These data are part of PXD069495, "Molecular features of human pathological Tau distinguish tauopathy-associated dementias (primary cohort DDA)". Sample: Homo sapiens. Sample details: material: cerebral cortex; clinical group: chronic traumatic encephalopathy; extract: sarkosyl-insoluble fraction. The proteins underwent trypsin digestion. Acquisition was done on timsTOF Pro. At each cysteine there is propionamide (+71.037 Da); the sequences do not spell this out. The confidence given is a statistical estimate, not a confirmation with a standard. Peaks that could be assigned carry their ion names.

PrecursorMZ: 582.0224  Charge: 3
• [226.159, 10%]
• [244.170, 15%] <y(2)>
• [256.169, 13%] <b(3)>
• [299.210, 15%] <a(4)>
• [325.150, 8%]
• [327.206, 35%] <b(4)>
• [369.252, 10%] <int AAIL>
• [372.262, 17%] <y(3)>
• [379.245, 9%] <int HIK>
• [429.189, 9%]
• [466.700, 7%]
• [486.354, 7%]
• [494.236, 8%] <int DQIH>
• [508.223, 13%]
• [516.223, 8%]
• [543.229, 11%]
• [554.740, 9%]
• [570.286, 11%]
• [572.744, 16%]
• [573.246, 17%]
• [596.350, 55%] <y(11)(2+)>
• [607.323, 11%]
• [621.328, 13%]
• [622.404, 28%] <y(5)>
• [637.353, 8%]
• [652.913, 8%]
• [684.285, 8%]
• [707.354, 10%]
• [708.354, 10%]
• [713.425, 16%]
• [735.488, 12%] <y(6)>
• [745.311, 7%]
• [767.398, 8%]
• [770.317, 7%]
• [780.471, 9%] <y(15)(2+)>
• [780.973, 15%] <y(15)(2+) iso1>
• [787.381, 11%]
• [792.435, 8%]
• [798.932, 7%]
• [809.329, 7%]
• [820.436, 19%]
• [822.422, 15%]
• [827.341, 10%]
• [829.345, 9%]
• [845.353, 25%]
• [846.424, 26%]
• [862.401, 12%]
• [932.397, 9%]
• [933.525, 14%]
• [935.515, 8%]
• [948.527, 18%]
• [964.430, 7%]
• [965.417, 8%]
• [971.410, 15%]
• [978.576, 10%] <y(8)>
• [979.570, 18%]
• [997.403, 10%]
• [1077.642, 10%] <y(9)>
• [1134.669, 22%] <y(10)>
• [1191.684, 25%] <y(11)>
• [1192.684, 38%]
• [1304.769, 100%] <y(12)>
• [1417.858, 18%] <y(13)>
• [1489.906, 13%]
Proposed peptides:
1. LAAAILGGVDQIHIKPK, confident
Modified residues: none
Elemental formula: C80H138N22O21
Calculated mass: 1743.0407 Da
Precursor mass error: +2.7 ppm
Cleavages seen: 12 of 16
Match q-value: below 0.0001
Order not shown by the fragments: L1-A2, D10-Q11, H13-I14, P16-K17